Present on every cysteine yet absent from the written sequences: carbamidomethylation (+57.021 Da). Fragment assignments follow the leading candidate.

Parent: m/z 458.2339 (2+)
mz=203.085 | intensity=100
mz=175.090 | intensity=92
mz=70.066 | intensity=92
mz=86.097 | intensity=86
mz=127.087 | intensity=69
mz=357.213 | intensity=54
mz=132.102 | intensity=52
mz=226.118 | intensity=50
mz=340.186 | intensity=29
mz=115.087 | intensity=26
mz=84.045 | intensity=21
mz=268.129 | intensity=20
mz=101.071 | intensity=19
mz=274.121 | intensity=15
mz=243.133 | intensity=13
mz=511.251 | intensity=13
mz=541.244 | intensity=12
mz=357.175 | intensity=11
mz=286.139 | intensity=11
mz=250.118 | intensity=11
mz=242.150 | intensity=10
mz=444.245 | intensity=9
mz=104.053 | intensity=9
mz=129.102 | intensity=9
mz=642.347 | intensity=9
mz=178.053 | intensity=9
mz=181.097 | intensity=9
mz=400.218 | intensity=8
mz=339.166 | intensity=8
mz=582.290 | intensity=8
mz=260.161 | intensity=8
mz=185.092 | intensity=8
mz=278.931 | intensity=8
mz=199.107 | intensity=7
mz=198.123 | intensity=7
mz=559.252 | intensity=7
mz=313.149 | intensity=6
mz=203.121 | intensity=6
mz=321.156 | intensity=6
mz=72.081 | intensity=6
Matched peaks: 132.102 y1; 260.161 y2; 357.213 y3; 444.245 y4; 642.347 y6; 203.085 b2; 274.121 b3; 559.252 b6; 242.150 y2-H2O; 243.133 y2-NH3; 340.186 y3-NH3; 541.244 b6-H2O; 175.090 a2; 181.097 internal PT-H2O; 185.092 internal SP; 198.123 internal PQ-CO; 199.107 internal PT; 226.118 internal PQ; 268.129 internal PTS-H2O; 286.139 internal PTS; 313.149 internal SPQ; 357.175 internal APTS; 511.251 internal PTSPQ; 70.066 imm(P); 84.045 imm(Q-NH3); 86.097 imm(L/I); 101.071 imm(Q); 104.053 imm(M)
Best match: AMAPTSPQI
Posterior probability: 99%
PTMs: none | Precursor mass error: +0.1 ppm | Cleavages seen: 6 of 8 | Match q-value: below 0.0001 | Species: Homo sapiens | Order not fixed by the main ion series: A1-M2, P4-T5

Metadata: Organisms in this study: Homo sapiens and Mus musculus. Cleavage enzyme: trypsin. MS/MS acquired on Q Exactive.